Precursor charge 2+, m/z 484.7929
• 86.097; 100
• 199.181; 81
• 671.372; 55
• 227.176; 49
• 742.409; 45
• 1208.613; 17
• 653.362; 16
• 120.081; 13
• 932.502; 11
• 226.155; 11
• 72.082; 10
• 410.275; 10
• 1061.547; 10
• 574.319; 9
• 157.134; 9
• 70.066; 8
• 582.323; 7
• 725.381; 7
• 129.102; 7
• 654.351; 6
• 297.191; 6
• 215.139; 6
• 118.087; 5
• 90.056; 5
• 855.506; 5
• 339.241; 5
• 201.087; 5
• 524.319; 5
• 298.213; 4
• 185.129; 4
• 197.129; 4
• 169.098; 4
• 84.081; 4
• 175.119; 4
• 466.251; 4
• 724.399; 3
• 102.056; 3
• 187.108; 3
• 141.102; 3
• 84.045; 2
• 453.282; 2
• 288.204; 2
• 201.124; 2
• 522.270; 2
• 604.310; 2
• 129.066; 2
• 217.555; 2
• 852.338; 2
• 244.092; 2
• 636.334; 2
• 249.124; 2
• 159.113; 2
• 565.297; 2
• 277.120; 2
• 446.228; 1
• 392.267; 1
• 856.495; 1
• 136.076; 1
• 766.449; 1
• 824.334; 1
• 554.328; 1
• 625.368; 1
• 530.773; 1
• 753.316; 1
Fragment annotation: 90.056 -> y1 +A, 446.228 -> y4 +LNE, 574.319 -> y5 +K, 671.372 -> y6 +P, 742.409 -> y7 +A, 855.506 -> y8 +L, 227.176 -> b2 +LL, 298.213 -> b3 +A, 201.087 -> y2-H2O, 653.362 -> y6-H2O, 654.351 -> y6-NH3, 724.399 -> y7-H2O, 725.381 -> y7-NH3, 199.181 -> a2, 141.102 -> AP-CO internal, 157.134 -> LA-CO internal, 169.098 -> AP internal, 185.129 -> LA internal, 226.155 -> PK internal, 244.092 -> NE internal, 297.191 -> APK internal, 339.241 -> PKL internal, 410.275 -> LAPK internal, 453.282 -> PKLN internal, 582.323 -> PKLNE internal, 70.066 -> Imm-P, 84.045 -> Imm-E-H2O, 84.081 -> Imm-K-NH3, 86.097 -> Imm-L/I, 102.056 -> Imm-E
Proposed peptide: LLAPKLNEA
Reliability: secure, 99%
Calculated mass: 967.5702 Da | Backbone bonds with an ion: 6 of 8 | From protein: N-terminal kinase-like protein (SCYL1, Q96KG9) | Species: Homo sapiens | Stretches of unproven order: L6-E8

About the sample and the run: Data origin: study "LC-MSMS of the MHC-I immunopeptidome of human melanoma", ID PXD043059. Taxon: Homo sapiens. Conditions of this sample: extract: MHC class I immunoprecipitated peptides. Digestion: none; peptides measured without protease treatment. The measurements were made on orbitrap.